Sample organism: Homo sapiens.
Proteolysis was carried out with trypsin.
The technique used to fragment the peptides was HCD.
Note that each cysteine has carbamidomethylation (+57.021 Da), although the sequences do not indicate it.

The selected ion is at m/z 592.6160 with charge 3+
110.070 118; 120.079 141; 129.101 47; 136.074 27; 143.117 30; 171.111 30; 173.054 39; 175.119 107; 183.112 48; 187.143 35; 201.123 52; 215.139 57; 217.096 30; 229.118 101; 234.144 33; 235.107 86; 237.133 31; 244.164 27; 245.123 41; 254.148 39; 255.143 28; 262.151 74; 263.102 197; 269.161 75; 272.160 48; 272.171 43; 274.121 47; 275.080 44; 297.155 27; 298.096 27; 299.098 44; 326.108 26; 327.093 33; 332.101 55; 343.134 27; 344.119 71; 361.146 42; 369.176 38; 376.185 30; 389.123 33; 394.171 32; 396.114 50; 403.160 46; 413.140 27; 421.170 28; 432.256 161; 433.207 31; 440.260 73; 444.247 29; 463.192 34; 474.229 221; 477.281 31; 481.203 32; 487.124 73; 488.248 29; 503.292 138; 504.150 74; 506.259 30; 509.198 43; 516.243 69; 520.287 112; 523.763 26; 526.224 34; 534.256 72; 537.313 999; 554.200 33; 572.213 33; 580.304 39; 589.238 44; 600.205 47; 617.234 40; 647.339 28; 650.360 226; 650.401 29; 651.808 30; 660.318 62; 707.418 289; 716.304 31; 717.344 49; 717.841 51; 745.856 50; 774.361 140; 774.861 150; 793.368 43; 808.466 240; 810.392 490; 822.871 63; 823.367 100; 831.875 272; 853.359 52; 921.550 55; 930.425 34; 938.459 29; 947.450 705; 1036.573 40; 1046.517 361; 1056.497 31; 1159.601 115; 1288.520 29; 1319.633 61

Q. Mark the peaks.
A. 175.119 y1 +R, 262.151 y2 +S, 432.256 y4 +GI, 503.292 y5 +A, 650.360 y6 +F, 810.392 y7 +C, 947.450 y8 +H, 474.229 y8 2+, 1046.517 y9 +V, 523.763 y9 2+, 1159.601 y10 +L, 580.304 y10 2+, 1319.633 y11 +C, 660.318 y11 2+, 717.344 y12 2+ +N, 745.856 y13 2+ +G, 774.361 y14 2+ +G, 831.875 y15 2+ +N(deam), 229.118 b2 +LN(deam), 617.234 b6, 245.123 y2-NH3, 793.368 y7-NH3, 930.425 y8-NH3, 651.808 y11-NH3 2+, 822.871 y15-H2O 2+, 823.367 y15-NH3 2+, 600.205 b6-NH3, 201.123 a2, 589.238 a6, 143.117 internal-GI-CO, 171.111 internal-GI, 173.054 internal-N(deam)G, 237.133 internal-VH, 274.121 internal-CL, 275.080 internal-NC, 298.096 internal-HC, 332.101 internal-GNC, 344.119 internal-N(deam)GGN, 389.123 internal-GGNC, 110.070 H immonium, 120.079 F immonium, 717.841 y12 2+ iso1, 774.861 y14 2+ iso1

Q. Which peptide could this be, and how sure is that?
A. LN(deam)GGNCLVHCFAGISR (prob. 99%)